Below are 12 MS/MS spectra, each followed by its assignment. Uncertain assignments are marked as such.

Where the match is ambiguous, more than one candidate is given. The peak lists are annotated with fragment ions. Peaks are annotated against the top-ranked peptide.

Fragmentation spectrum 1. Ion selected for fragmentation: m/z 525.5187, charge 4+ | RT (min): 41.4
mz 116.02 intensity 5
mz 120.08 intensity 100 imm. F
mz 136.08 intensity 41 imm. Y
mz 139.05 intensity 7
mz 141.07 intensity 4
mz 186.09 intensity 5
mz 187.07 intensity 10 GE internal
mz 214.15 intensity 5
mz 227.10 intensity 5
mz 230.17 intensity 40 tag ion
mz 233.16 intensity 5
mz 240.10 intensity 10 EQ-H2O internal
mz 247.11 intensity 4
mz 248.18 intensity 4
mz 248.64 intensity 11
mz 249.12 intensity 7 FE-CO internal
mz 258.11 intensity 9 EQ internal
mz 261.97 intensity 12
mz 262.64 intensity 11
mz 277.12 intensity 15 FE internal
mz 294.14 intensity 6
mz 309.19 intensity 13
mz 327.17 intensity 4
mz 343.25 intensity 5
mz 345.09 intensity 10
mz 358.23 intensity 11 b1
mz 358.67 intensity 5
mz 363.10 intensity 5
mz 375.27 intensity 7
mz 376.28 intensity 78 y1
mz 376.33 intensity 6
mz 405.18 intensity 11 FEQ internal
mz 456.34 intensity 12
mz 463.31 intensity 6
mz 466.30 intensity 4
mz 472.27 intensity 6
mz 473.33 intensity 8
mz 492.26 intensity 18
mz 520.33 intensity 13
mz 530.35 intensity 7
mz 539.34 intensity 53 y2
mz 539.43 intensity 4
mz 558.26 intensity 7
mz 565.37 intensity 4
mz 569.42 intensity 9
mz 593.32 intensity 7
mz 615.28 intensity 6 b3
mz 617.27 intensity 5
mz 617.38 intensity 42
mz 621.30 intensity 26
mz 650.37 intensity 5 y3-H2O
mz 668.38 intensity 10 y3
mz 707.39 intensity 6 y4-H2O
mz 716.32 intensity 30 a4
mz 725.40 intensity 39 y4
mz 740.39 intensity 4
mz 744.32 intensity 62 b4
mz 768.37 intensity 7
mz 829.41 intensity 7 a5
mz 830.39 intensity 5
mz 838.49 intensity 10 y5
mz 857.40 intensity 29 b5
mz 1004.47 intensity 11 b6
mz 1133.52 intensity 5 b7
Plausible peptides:
  [TMT6plex]-QN[Ammonia-loss]C[Carbamidomethyl]ELFEQLGEYK[TMT6plex] (confidence 0.65)
  something unlisted (confidence 0.35)
Neutral mass: 2098.046 Da

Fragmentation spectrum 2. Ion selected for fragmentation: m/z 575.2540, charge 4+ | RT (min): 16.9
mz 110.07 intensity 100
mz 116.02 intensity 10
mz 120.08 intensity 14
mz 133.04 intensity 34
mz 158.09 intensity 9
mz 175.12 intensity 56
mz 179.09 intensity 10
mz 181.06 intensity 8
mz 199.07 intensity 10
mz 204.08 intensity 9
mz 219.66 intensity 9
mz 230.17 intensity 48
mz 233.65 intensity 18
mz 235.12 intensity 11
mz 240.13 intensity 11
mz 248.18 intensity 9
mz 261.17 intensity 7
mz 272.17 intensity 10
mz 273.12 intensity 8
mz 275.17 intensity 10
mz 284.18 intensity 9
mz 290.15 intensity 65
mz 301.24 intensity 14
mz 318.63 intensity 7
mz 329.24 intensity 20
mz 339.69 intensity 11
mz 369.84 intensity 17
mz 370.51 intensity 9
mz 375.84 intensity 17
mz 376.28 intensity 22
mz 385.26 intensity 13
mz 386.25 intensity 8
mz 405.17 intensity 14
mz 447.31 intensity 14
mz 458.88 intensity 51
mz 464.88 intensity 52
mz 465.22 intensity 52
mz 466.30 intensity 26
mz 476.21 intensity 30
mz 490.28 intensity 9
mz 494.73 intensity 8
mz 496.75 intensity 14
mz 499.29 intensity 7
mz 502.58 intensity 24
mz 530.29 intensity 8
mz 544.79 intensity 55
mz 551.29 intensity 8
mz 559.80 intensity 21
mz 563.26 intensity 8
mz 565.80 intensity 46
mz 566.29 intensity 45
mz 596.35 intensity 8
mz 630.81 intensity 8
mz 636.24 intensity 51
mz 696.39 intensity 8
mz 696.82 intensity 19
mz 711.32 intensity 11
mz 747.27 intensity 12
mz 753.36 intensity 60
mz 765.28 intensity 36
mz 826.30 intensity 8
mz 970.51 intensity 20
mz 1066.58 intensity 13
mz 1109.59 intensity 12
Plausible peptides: not identified
Neutral mass: 2296.987 Da

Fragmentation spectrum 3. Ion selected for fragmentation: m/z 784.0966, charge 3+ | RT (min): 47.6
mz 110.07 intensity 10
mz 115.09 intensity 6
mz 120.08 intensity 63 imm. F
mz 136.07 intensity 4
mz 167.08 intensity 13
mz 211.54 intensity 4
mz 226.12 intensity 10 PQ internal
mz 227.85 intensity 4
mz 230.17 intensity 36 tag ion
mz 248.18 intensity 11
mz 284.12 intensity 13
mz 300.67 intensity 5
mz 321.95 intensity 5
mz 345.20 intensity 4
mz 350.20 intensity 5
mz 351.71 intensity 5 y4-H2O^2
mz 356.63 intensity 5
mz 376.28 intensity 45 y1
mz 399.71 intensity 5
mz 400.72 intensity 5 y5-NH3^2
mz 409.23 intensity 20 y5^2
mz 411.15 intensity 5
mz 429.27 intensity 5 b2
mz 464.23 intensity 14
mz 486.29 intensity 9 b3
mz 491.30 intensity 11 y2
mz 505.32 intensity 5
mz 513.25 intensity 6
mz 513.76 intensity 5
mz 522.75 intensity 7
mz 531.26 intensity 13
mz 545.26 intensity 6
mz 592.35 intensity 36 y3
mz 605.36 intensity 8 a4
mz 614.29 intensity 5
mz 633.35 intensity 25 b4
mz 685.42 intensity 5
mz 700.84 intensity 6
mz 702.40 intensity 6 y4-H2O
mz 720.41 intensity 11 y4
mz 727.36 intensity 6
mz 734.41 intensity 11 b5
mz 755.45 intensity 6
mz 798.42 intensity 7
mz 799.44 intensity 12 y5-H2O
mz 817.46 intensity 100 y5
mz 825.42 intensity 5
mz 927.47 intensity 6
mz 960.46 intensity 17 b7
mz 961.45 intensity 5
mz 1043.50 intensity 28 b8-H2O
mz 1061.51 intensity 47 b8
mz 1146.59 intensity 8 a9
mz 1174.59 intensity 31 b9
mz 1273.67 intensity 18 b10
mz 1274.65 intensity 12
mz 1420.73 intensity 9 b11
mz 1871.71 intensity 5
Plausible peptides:
  [TMT6plex]-AQGFTE[Dehydrated]DTIVFLPQTDK[TMT6plex] (confidence 0.45)
  [TMT6plex]-AQGFTED[Dehydrated]TIVFLPQTDK[TMT6plex] (confidence 0.40)
  something unlisted (confidence 0.15)
Localization is not certain.
Taxon: Homo sapiens
Neutral mass: 2349.268 Da

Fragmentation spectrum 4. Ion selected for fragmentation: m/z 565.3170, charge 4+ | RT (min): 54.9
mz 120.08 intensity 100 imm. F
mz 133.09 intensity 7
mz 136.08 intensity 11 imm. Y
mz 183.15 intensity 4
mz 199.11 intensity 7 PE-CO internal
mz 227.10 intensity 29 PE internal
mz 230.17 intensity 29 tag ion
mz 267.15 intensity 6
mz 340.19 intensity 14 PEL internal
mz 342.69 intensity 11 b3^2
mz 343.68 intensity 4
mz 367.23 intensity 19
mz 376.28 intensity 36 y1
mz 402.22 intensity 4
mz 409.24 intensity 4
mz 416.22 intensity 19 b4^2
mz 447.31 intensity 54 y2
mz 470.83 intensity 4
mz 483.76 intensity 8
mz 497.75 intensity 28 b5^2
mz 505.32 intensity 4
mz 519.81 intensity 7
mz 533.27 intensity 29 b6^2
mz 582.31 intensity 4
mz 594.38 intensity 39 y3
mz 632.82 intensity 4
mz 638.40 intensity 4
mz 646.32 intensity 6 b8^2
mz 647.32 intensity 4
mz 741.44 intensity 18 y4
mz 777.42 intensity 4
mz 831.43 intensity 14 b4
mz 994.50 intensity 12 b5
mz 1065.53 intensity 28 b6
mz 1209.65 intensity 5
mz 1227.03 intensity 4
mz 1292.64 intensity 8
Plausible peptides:
  [TMT6plex]-H[Carbamidomethyl]PYFYAPELLFFAK[TMT6plex] (confidence 0.30)
  something unlisted (confidence 0.70)
Neutral mass: 2257.239 Da

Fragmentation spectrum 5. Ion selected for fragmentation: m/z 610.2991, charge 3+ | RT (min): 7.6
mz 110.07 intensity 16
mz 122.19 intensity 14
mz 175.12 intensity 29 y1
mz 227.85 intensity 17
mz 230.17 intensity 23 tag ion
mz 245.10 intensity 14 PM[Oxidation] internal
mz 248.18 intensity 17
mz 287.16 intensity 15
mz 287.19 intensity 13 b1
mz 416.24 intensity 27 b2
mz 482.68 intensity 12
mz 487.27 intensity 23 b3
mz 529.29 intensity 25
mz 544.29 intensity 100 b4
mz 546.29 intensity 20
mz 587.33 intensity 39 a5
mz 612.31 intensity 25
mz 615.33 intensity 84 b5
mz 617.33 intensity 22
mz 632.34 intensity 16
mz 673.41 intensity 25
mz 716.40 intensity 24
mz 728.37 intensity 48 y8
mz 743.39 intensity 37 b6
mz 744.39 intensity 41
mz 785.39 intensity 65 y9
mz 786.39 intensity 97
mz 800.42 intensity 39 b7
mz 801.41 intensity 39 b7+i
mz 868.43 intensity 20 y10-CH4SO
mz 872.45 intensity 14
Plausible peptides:
  [TMT6plex]-GEAGAQGPM[Oxidation]GP[Oxidation]SGPAGAR (confidence 0.45)
  [TMT6plex]-GEAGAQGP[Oxidation]MGP[Oxidation]SGPAGAR (confidence 0.15)
  [TMT6plex]-GEAGAQGPM[Oxidation]GPSGP[Oxidation]AGAR (confidence 0.05)
  something unlisted (confidence 0.35)
Localization is not certain.
Neutral mass: 1827.875 Da

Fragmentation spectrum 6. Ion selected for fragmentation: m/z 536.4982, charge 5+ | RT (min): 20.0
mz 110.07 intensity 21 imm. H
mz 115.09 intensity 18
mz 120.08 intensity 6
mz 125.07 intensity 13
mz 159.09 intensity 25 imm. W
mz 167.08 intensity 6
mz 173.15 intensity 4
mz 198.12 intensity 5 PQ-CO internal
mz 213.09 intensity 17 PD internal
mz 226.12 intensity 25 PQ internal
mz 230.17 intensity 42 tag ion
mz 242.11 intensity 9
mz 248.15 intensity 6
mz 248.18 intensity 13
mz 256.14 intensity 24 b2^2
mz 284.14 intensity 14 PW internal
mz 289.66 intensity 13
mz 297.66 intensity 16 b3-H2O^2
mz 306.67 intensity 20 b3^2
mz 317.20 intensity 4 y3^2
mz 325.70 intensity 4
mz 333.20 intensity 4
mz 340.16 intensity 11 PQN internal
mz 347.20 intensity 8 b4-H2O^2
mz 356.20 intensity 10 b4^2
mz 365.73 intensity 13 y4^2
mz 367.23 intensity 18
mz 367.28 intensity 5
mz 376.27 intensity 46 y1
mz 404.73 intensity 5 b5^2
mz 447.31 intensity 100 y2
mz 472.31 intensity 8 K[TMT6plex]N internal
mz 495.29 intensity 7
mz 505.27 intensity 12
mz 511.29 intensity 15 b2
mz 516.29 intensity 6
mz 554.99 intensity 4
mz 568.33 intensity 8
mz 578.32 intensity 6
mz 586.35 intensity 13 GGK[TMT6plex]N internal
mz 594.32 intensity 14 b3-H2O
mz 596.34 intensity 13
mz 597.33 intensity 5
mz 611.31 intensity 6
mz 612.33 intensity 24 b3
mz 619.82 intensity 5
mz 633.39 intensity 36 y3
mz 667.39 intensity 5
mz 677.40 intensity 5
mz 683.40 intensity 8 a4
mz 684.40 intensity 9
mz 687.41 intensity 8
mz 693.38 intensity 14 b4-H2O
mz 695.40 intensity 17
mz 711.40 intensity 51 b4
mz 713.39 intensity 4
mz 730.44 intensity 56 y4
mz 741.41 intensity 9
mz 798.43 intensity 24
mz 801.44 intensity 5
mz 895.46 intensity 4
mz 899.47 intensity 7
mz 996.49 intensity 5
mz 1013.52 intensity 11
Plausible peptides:
  [TMT6plex]-H[Oxidation]QTVPQNTGGK[TMT6plex]NPDPWAK[TMT6plex] (confidence 0.30)
  something unlisted (confidence 0.70)
Neutral mass: 2677.455 Da

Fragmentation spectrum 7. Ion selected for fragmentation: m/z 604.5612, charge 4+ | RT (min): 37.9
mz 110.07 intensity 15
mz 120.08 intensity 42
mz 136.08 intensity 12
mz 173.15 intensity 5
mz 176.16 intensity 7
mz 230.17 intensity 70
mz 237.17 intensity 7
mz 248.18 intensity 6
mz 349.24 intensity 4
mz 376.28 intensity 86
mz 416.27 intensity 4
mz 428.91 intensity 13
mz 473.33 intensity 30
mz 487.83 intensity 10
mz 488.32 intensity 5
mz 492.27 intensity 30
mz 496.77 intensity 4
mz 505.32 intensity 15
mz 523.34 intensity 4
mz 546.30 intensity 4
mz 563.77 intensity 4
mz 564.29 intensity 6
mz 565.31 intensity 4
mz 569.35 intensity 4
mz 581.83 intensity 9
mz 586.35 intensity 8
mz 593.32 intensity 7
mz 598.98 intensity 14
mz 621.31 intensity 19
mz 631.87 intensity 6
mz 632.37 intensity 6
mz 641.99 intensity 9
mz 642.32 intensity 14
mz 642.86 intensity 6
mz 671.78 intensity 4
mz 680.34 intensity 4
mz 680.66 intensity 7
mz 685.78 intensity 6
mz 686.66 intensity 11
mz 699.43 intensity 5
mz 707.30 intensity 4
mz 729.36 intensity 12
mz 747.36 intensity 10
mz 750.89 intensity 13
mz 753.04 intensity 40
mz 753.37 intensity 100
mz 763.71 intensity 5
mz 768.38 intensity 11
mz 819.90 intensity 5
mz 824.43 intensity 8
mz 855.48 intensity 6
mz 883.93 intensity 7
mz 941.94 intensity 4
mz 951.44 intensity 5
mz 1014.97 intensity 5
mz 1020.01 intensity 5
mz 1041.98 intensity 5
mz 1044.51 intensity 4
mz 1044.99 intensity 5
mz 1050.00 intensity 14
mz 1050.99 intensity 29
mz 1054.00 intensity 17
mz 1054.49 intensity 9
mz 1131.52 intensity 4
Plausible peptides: no reliable match
Neutral mass: 2414.216 Da

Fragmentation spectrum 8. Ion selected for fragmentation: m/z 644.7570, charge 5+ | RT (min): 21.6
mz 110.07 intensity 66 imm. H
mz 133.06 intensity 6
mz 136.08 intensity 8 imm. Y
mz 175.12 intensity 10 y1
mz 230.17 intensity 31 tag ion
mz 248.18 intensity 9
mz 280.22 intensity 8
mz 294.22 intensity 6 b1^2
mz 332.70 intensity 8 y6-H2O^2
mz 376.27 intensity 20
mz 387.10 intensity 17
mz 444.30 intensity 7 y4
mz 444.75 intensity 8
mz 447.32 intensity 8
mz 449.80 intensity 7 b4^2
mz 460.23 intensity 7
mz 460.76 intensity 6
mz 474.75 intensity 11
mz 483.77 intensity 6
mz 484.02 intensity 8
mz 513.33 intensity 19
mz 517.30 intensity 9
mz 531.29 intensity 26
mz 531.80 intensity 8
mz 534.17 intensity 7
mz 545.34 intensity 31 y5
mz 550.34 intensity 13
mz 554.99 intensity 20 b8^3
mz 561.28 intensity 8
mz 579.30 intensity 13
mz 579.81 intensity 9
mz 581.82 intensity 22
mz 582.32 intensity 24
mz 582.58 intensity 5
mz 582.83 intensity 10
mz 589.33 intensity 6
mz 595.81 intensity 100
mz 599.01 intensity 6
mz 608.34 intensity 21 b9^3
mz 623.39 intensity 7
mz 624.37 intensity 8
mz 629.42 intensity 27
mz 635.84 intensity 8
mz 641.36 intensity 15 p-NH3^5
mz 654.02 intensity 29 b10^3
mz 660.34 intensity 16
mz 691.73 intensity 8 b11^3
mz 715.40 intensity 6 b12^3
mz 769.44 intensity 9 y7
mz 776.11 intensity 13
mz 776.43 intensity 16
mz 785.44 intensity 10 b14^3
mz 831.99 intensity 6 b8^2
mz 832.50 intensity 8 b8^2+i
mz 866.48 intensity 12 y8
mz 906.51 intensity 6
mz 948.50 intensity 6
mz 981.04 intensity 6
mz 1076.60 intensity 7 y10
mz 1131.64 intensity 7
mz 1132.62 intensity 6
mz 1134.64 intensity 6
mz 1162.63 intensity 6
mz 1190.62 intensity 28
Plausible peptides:
  [TMT6plex]-K[TMT6plex]PVDEYK[TMT6plex]DC[Carbamidomethyl]HLAQ[Ammonia-loss]VPSHTVVAR (confidence 0.65)
  something unlisted (confidence 0.35)
Neutral mass: 3218.749 Da

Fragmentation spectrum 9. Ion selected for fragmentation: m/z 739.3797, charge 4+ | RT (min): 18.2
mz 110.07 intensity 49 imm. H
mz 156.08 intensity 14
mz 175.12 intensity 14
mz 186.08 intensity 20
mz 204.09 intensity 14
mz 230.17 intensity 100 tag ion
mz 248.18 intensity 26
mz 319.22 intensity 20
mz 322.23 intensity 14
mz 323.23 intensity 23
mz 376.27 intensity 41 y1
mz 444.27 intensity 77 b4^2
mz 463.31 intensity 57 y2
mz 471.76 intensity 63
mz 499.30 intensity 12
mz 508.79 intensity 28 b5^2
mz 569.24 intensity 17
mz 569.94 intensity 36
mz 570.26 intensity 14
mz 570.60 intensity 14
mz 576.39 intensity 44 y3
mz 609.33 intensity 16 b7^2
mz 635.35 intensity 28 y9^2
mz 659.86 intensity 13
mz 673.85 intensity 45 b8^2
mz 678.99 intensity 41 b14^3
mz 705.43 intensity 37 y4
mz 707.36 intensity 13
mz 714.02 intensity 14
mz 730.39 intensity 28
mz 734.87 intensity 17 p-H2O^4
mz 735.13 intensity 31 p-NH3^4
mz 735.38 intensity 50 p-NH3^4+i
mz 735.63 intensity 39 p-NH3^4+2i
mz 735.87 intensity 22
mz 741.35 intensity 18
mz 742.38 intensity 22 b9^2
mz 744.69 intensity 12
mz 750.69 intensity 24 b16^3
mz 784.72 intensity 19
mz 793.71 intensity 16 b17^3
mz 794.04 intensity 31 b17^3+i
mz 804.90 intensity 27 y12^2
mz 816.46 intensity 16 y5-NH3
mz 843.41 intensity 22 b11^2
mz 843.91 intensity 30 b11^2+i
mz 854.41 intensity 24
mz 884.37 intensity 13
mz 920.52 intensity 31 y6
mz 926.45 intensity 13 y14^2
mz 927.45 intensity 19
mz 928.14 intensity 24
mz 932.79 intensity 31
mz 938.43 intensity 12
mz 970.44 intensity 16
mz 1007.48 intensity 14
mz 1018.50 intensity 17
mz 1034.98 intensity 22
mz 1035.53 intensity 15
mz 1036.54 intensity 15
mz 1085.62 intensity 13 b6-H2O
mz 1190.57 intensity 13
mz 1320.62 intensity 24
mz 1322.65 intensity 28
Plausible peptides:
  [TMT6plex]-K[TMT6plex]ANDESNEHSDVIDSQELSK[TMT6plex] and a sodium ion in place of a proton (+21.982 Da), position not fixed by the fragments (confidence 0.90)
Taxon: Homo sapiens
Neutral mass: 2953.490 Da

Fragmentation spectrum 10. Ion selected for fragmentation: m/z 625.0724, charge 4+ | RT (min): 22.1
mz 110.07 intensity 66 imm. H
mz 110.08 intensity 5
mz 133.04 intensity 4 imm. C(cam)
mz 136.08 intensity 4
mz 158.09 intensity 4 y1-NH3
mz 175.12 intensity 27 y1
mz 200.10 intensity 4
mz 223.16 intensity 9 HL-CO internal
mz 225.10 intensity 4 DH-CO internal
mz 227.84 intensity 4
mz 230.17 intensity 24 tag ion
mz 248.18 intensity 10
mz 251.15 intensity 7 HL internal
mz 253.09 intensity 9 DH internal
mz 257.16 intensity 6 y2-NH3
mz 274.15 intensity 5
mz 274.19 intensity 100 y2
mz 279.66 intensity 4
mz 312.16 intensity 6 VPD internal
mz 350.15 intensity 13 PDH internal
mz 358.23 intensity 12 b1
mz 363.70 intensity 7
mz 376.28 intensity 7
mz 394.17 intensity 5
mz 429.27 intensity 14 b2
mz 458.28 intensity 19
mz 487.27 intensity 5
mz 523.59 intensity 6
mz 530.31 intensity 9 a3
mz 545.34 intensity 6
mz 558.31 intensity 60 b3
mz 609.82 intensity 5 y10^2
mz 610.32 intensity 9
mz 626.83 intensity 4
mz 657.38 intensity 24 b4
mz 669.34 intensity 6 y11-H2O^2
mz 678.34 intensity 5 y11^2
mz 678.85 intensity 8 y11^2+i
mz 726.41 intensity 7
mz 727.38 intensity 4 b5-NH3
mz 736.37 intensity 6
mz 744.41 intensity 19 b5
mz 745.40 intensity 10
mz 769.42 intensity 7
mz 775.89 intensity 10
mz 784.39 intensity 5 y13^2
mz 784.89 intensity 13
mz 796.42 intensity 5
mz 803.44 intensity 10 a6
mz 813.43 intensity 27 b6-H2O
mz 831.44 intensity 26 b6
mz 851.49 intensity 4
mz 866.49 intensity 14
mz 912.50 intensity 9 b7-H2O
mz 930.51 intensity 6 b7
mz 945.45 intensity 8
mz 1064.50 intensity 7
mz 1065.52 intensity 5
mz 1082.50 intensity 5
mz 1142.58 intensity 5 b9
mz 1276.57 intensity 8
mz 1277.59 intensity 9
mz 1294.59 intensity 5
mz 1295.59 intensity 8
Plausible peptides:
  [TMT6plex]-QAEVSSVPDHLTSC[Carbamidomethyl]VRP[Oxidation]DVR (confidence 0.65)
  something unlisted (confidence 0.35)
Neutral mass: 2496.260 Da

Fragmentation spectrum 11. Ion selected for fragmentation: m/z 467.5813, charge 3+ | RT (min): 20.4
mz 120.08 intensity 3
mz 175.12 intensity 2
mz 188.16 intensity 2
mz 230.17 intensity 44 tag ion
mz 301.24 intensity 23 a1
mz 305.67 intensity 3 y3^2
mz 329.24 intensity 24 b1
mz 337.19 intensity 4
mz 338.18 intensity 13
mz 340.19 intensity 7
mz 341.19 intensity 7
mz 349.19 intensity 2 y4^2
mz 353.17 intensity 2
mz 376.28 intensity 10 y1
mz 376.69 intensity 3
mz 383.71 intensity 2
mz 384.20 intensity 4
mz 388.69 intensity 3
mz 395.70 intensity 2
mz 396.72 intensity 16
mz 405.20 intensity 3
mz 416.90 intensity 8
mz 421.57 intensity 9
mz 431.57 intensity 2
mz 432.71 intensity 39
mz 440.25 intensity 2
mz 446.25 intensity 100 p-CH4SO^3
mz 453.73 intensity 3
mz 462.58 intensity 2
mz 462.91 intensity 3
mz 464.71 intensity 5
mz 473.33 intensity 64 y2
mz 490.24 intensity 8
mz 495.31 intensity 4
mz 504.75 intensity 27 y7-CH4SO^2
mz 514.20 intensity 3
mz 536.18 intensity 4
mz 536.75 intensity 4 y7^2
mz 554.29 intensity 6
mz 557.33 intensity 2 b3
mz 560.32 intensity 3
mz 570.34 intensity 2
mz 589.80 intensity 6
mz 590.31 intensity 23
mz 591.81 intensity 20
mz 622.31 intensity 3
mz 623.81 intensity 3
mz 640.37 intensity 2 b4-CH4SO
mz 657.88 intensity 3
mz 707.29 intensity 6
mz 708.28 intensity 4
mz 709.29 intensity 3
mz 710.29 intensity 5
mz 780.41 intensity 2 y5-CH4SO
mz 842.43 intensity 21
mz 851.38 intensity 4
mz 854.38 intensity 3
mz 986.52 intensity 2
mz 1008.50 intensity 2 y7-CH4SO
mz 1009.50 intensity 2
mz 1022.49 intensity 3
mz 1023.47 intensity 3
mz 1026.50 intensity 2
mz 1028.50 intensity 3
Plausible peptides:
  [TMT6plex]-VPMM[Oxidation]SDPK[TMT6plex] and a sodium ion in place of a proton (+21.982 Da), position not fixed by the fragments (confidence 0.80)
  [TMT6plex]-VPM[Oxidation]MSDPK[TMT6plex] with a sodium ion in place of a proton (+21.982 Da); the site is not settled (confidence 0.05)
Localization is not certain.
Taxon: Homo sapiens
Neutral mass: 1399.722 Da

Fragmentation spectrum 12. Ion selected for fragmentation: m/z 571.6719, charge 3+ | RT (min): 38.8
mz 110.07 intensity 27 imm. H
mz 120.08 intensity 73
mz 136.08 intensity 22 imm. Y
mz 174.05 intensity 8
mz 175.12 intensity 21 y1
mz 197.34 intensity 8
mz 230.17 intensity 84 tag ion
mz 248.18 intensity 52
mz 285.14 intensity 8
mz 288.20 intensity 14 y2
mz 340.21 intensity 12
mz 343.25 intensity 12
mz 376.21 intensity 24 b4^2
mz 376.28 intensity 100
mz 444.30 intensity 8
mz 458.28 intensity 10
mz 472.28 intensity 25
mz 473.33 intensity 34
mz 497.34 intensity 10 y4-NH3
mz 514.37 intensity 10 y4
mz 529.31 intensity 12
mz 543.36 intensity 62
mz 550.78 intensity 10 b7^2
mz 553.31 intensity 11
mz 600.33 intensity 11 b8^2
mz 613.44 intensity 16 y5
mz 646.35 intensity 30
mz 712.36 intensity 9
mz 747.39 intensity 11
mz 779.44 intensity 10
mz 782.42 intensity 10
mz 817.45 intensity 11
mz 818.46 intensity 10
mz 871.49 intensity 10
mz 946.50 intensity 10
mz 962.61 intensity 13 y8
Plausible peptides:
  [TMT6plex]-RHP[Oxidation]DYSVVLLLR (confidence 0.30)
  [TMT6plex]-RH[Oxidation]PDYSVVLLLR (confidence 0.10)
  something unlisted (confidence 0.60)
Localization is not certain.
Neutral mass: 1711.994 Da

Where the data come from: The material is from Homo sapiens. Experimental condition: material: vitreous humor. Enzyme used for proteolysis: trypsin. Tandem mass spectra were obtained on Orbitrap Exploris 480 by means of HCD fragmentation.